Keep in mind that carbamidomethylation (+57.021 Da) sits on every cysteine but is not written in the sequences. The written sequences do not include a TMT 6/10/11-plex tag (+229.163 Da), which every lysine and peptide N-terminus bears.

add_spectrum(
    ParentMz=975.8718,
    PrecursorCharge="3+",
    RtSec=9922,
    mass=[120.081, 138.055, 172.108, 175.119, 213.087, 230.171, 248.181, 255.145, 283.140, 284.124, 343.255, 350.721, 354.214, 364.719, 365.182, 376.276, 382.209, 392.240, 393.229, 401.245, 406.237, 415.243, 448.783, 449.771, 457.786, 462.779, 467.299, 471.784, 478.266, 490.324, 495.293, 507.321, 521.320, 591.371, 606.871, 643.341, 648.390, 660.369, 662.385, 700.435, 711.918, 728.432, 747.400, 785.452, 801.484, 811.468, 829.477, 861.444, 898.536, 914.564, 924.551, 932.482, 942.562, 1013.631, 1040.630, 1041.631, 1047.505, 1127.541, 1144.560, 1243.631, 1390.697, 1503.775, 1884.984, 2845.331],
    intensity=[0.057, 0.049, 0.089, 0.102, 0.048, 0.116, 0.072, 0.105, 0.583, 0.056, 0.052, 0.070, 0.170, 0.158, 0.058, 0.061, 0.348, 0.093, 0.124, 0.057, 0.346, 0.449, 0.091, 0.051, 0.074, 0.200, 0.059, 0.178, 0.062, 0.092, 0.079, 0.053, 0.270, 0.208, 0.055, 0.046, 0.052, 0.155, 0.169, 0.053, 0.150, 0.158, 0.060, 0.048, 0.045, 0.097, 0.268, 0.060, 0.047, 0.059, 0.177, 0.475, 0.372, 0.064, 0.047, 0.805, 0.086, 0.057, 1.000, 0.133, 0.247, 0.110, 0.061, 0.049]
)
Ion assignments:
| m/z | ion |
|---|---|
| 175.119 | y1 +R |
| 660.369 | y6 |
| 747.400 | y7 +S |
| 861.444 | y8 +N |
| 932.482 | y9 +A |
| 1047.505 | y10 +D |
| 1144.560 | y11 +P |
| 1243.631 | y12 +V |
| 1390.697 | y13 +F |
| 1503.775 | y14 +L |
| 1884.984 | y18 |
| 343.255 | b1 +L |
| 490.324 | b2 +F |
| 591.371 | b3 +T |
| 728.432 | b4 +H |
| 364.719 | b4^2 |
| 829.477 | b5 +T |
| 415.243 | b5^2 |
| 942.562 | b6 +I |
| 471.784 | b6^2 |
| 1041.631 | b7 +V |
| 521.320 | b7^2 |
| 662.385 | b10^2 +PGQ |
| 711.918 | b11^2 +V |
| 643.341 | y6-17 |
| 1127.541 | y11-17 |
| 811.468 | b5-18 |
| 406.237 | b5-18^2 |
| 924.551 | b6-18 |
| 462.779 | b6-18^2 |
| 700.435 | a4 |
| 801.484 | a5 |
| 914.564 | a6 |
| 1013.631 | a7 |
| 213.087 | internal-PD |
| 283.140 | internal-PGQ |
| 284.124 | internal-PDA |
| 382.209 | internal-VPGQ |
| 495.293 | internal-PGQVL |
| 120.081 | imm F |
| 230.171 | tag ion |
Candidate peptides:
  LFTHTIVPGQVLFVPDANSPSSTLR 99%
Modifications: only the fixed ones
Precursor mass error: -0.9 ppm
Source protein: Nuclear receptor coactivator 7 (NCOA7, Q8NI08)

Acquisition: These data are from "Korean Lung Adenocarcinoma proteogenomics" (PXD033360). Species sampled: Homo sapiens. Sample details: material: lung tissue; clinical group: never-smoker lung adenocarcinoma without EGFR or ALK alteration; extract: tryptic peptides, high-pH reversed-phase fraction, global proteome; fraction: 2. The proteins had been digested by trypsin. Acquisition: HCD on Q Exactive.